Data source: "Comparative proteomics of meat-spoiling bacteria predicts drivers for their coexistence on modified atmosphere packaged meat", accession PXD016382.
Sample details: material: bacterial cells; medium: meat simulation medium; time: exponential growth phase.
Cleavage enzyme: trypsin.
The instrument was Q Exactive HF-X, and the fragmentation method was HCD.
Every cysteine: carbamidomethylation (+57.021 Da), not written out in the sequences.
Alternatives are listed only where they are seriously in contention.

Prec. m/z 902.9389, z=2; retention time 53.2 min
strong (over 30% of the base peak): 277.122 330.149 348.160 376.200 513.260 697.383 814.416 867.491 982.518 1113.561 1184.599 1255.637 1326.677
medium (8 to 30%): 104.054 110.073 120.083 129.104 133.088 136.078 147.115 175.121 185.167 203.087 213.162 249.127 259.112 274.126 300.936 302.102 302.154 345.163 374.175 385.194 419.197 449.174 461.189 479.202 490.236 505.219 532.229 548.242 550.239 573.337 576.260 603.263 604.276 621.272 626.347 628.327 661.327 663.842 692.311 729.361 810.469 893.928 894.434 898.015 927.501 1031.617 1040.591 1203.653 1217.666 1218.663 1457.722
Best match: EFAMAAAMN(deam)GIALHGGSR
Confidence: firm
Other candidates: none
Mods: deamidation on N9; Theoretical neutral mass: 1803.8396 Da; Error: +13.1 ppm; Backbone bonds with an ion: 14 of 17; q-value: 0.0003; Protein's organism: Carnobacterium maltaromaticum; Neutral mass: 1803.863 Da; Order not shown by the fragments: E1-F2, G15-S17
Fragment ions: {"175.12": "y1", "376.20": "y4", "513.26": "y5", "626.35": "y6", "697.38": "y7", "810.47": "y8", "867.49": "y9", "982.52": "y10", "1113.56": "y11", "1184.60": "y12", "1255.64": "y13", "628.33": "y13^2+", "1326.68": "y14", "663.84": "y14^2+", "1457.72": "y15", "729.36": "y15^2+", "277.12": "b2", "348.16": "b3", "479.20": "b4", "550.24": "b5", "621.27": "b6", "692.31": "b7", "259.11": "b2-18", "330.15": "b3-18", "461.19": "b4-18", "532.23": "b5-18", "603.26": "b6-18", "249.13": "a2", "893.93": "parent-18^2+", "203.09": "internal-AM", "274.13": "internal-AMA", "345.16": "internal-AMAA", "104.05": "immonium M", "110.07": "immonium H", "120.08": "immonium F", "894.43": "parent-18^2+ isotope"}